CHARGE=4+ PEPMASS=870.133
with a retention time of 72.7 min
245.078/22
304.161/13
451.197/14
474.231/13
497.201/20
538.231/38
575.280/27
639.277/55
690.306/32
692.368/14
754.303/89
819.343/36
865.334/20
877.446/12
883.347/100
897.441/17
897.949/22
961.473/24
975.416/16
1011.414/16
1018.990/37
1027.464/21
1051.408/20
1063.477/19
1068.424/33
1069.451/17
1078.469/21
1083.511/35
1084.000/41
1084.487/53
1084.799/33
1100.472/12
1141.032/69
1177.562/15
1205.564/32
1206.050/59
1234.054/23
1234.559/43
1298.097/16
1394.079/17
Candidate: VQVDLHGQGGADFARLEQDEDEGQEDTSM[Oxidation]ER (very strong, 99%)
Elemental formula: C140H217N43O59S
Calculated mass: 3476.5022 Da
Intensity explained: 75%
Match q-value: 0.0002
Protein: Vitellogenin domain-containing protein (RvY_01091-1, A0A1D1UL60)
Precursor neutral mass: 3476.503 Da
Stretches of unproven order: V1-H6, G7-Q8, G9-D12, F13-E17, E30-R31
Assigned peaks:
245.078/22 (int. DE)
304.161/13 (y2)
451.197/14 (y3)
474.231/13 (y4-CH4SO)
497.201/20 (y8-H2O 2+)
538.231/38 (y4)
575.280/27 (y5-CH4SO)
639.277/55 (y5)
690.306/32 (y6-CH4SO)
692.368/14 (b6)
754.303/89 (y6)
819.343/36 (y7-CH4SO)
865.334/20 (y7-H2O)
877.446/12 (b8)
883.347/100 (y7)
897.441/17 (b17 2+)
897.949/22 (b17 2+ isotope)
961.473/24 (b18 2+)
975.416/16 (?)
1011.414/16 (y8)
1018.990/37 (b19 2+)
1027.464/21 (?)
1051.408/20 (y9-NH3)
1063.477/19 (?)
1068.424/33 (y9)
1069.451/17 (?)
1078.469/21 (?)
1083.511/35 (b20 2+)
1084.000/41 (?)
1084.487/53 (?)
1084.799/33 (?)
1100.472/12 (?)
1141.032/69 (b21 2+)
1177.562/15 (b12)
1205.564/32 (b22 2+)
1206.050/59 (?)
1234.054/23 (b23 2+)
1234.559/43 (b23 2+ isotope)
1298.097/16 (b24 2+)
1394.079/17 (?)

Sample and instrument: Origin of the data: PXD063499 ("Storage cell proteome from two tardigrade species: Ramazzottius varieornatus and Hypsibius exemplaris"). Species in the dataset: Ramazzottius varieornatus and Hypsibius exemplaris. Recorded for this sample: material: storage cells; treatment: starved 48 h. Digested with trypsin. The peptide ions were fragmented by HCD; the mass spectrometer was Orbitrap Exploris 480.